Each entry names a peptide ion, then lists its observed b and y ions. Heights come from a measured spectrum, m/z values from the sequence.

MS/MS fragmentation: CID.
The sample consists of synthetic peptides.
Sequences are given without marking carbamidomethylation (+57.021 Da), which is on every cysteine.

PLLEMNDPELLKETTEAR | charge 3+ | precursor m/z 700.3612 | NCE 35
BEGIN PEAKS
211.14 <70> = b2
246.16 <120> = y2
289.15 <20> = y5^2+
324.23 <70> = b3
353.67 <10> = y6^2+
375.20 <70> = y3
453.27 <120> = b4
474.26 <150> = y8^2+
476.25 <130> = y4
530.80 <130> = y9^2+
577.29 <230> = y5
584.31 <70> = b5
595.32 <120> = y10^2+
643.85 <350> = y11^2+
706.34 <190> = y6
758.39 <140> = y13^2+
761.89 <30> = b13^2+
812.42 <50> = b14^2+
813.38 <50> = b7
823.91 <110> = y14^2+
834.43 <30> = y7
862.94 <40> = b15^2+
888.43 <210> = y15^2+
910.43 <30> = b8
927.46 <80> = b16^2+
944.97 <1000> = y16^2+
947.52 <30> = y8
962.98 <40> = b17^2+
1001.51 <100> = y17^2+
1039.48 <70> = b9
1060.60 <10> = y9
1152.56 <90> = b10
1189.64 <30> = y10
1401.72 <20> = y12
END PEAKS

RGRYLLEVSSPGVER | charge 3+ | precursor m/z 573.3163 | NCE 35
BEGIN PEAKS
175.12 <110> = y1
185.62 <30> = b3^2+
267.15 <30> = b4^2+
279.16 <110> = y5^2+
304.16 <10> = y2
323.69 <40> = b5^2+
366.19 <100> = y7^2+
380.23 <110> = b6^2+
403.23 <10> = y3
415.72 <10> = y8^2+
444.76 <470> = b7^2+
460.25 <110> = y4
480.24 <40> = y9^2+
494.29 <90> = b8^2+
537.81 <80> = b9^2+
557.30 <400> = y5
581.32 <80> = b10^2+
629.85 <150> = b11^2+
644.34 <190> = y6
646.38 <10> = b5
658.36 <460> = b12^2+
707.89 <360> = b13^2+
731.37 <450> = y7
752.91 <20> = y13^2+
759.46 <30> = b6
772.41 <1000> = b14^2+
781.42 <270> = y14^2+
830.44 <670> = y8
888.51 <20> = b7
959.48 <60> = y9
1072.56 <20> = y10
1185.65 <10> = y11
1348.71 <20> = y12
END PEAKS

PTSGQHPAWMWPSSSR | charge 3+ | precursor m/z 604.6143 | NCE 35
BEGIN PEAKS
199.11 <30> = b2
262.15 <10> = y2
267.14 <90> = y5^2+
304.64 <30> = b6^2+
343.16 <10> = b4
349.18 <20> = y3
353.17 <10> = b7^2+
360.18 <60> = y6^2+
388.69 <100> = b8^2+
425.70 <20> = y7^2+
436.22 <80> = y4
471.22 <50> = b5
481.73 <150> = b9^2+
518.74 <50> = y8^2+
533.27 <1000> = y5
547.25 <240> = b10^2+
554.26 <30> = y9^2+
608.28 <40> = b6
640.29 <360> = b11^2+
671.31 <40> = y11^2+
688.81 <40> = b12^2+
719.35 <320> = y6
732.33 <20> = b13^2+
735.34 <30> = y12^2+
763.85 <60> = y13^2+
775.85 <20> = b14^2+
776.37 <80> = b8
807.37 <710> = y14^2+
819.36 <20> = b15^2+
850.39 <170> = y7
857.89 <320> = y15^2+
962.45 <70> = b9
1036.47 <140> = y8
1093.49 <100> = b10
1107.50 <20> = y9
1204.56 <40> = y10
1279.57 <40> = b11
END PEAKS

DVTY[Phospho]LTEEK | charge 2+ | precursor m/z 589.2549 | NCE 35
BEGIN PEAKS
215.10 <160> = b2
276.16 <50> = y2
316.15 <70> = b3
405.20 <100> = y3
482.21 <1000> = y7^2+
506.25 <140> = y4
531.74 <50> = y8^2+
559.18 <90> = b4
619.33 <220> = y5
672.26 <90> = b5
773.31 <80> = b6
862.36 <270> = y6
902.35 <40> = b7
963.41 <970> = y7
1031.40 <50> = b8
END PEAKS

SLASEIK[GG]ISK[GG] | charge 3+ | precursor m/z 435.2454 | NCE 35
BEGIN PEAKS
174.60 <30> = y2^2+
201.12 <180> = b2
231.14 <30> = y3^2+
261.16 <120> = y1
272.16 <40> = b3
348.19 <270> = y2
352.21 <50> = y4^2+
359.19 <10> = b4
408.75 <60> = y5^2+
422.23 <130> = b7^2+
461.27 <180> = y3
473.27 <30> = y6^2+
478.77 <50> = b8^2+
488.24 <30> = b5
516.79 <110> = y7^2+
522.29 <60> = b9^2+
552.31 <1000> = y8^2+
601.32 <60> = b6
608.85 <10> = y9^2+
703.41 <40> = y4
816.49 <10> = y5
843.46 <70> = b7
END PEAKS

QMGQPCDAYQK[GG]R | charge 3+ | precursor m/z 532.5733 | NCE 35
BEGIN PEAKS
175.12 <10> = y1
317.13 <50> = b3
354.69 <70> = y4^2+
390.21 <70> = y5^2+
417.26 <50> = y2
445.19 <20> = b4
447.73 <20> = y6^2+
545.32 <100> = y3
576.27 <1000> = y8^2+
668.81 <120> = y10^2+
702.27 <10> = b6
708.38 <80> = y4
779.42 <20> = y5
894.44 <20> = y6
END PEAKS

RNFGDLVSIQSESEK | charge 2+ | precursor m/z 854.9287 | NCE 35
BEGIN PEAKS
276.16 <30> = y2
363.19 <190> = y3
418.22 <20> = b3
475.24 <30> = b4
492.23 <80> = y4
501.77 <20> = b9^2+
579.26 <300> = y5
590.27 <1000> = b5
609.32 <20> = b11^2+
617.81 <10> = y11^2+
646.32 <10> = y12^2+
673.84 <20> = b12^2+
703.35 <190> = b6
707.32 <200> = y6
717.35 <10> = b13^2+
776.88 <20> = y14^2+
781.88 <30> = b14^2+
802.42 <810> = b7
820.40 <170> = y7
889.45 <260> = b8
907.44 <530> = y8
1002.54 <500> = b9
1006.51 <140> = y9
1119.59 <840> = y10
1130.60 <570> = b10
1217.63 <150> = b11
1234.62 <20> = y11
1291.64 <40> = y12
1346.67 <430> = b12
1433.70 <130> = b13
1438.71 <30> = y13
1552.75 <50> = y14
1562.74 <280> = b14
END PEAKS

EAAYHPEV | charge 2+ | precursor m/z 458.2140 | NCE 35
BEGIN PEAKS
201.09 <64> = b2
247.13 <43> = y2
272.12 <43> = b3
335.15 <21> = b6^2+
344.18 <702> = y3
358.17 <702> = y6^2+
393.69 <21> = y7^2+
399.67 <128> = b7^2+
435.19 <64> = b4
481.24 <1000> = y4
572.25 <64> = b5
644.30 <681> = y5
715.34 <404> = y6
798.34 <43> = b7
END PEAKS

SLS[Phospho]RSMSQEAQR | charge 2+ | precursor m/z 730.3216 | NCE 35
BEGIN PEAKS
303.18 <30> = y2
359.68 <10> = y6^2+
374.21 <380> = y3
468.71 <40> = y8^2+
479.20 <10> = b8^2+
503.26 <170> = y4
524.22 <160> = b4
543.72 <10> = b9^2+
546.76 <1000> = y9^2+
579.24 <20> = b10^2+
611.25 <50> = b5
630.26 <510> = y10^2+
631.32 <210> = y5
643.27 <130> = b11^2+
686.81 <80> = y11^2+
718.35 <320> = y6
742.30 <40> = b6
829.33 <30> = b7
849.39 <120> = y7
936.42 <220> = y8
957.39 <50> = b8
1086.43 <250> = b9
1157.47 <40> = b10
1285.52 <110> = b11
END PEAKS

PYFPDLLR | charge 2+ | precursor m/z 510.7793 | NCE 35
BEGIN PEAKS
261.12 <430> = b2
380.72 <80> = y6^2+
401.29 <90> = y3
408.19 <350> = b3
516.31 <10> = y4
613.37 <830> = y5
620.27 <60> = b5
760.44 <1000> = y6
846.44 <10> = b7
923.50 <120> = y7
END PEAKS

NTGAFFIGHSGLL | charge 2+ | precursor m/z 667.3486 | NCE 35
BEGIN PEAKS
216.10 <75> = b2
245.19 <38> = y2
273.12 <50> = b3
344.16 <125> = b4
389.24 <50> = y4
473.23 <125> = b9^2+
491.22 <137> = b5
516.75 <25> = b10^2+
526.30 <175> = y5
531.29 <25> = y10^2+
545.26 <200> = b11^2+
559.80 <38> = y11^2+
583.32 <612> = y6
601.80 <1000> = b12^2+
610.33 <162> = y12^2+
638.29 <125> = b6
696.40 <300> = y7
751.38 <150> = b7
808.40 <38> = b8
843.47 <513> = y8
945.46 <175> = b9
990.54 <462> = y9
1032.49 <50> = b10
1061.58 <75> = y10
1089.51 <425> = b11
1118.60 <300> = y11
1202.60 <100> = b12
END PEAKS

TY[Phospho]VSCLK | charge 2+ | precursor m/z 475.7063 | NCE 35
BEGIN PEAKS
147.11 <20> = y1
260.20 <30> = y2
345.08 <710> = b2
420.23 <70> = y3
444.15 <150> = b3
507.26 <310> = y4
531.19 <20> = b4
606.33 <1000> = y5
691.22 <20> = b5
804.30 <30> = b6
849.36 <120> = y6
END PEAKS